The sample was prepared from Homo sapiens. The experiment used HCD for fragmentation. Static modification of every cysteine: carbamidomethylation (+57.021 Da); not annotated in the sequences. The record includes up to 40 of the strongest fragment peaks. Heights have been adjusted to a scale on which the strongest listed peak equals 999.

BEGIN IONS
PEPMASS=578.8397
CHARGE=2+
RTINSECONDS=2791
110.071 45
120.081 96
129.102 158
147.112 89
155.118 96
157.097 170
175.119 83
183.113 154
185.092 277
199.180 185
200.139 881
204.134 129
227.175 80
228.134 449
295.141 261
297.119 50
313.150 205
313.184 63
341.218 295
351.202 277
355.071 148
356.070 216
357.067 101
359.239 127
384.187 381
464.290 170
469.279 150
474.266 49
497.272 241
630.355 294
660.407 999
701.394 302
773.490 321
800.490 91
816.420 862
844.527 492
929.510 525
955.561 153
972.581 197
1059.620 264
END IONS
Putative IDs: {"PSQALPVIFGK": "99%"}
Chemical formula: C55H89N13O14; Matched intensity: 50%; Cleavages seen: 9 of 10; Taxon: Homo sapiens; Precursor neutral mass: 1155.665 Da
Ions assigned: imm F = 120.081, y1-H2O = 129.102, y1 = 147.112, a2 = 157.097, b2 = 185.092, y2 = 204.134, b3-H2O = 295.141, b3 = 313.150, int(QAL) = 313.184, y3 = 351.202, b4 = 384.187, y4 = 464.290, a5 = 469.279, b5 = 497.272, y6 = 660.407, y7 = 773.490, y8 = 844.527, y9-NH3 = 955.561, y9 = 972.581, y10 = 1059.620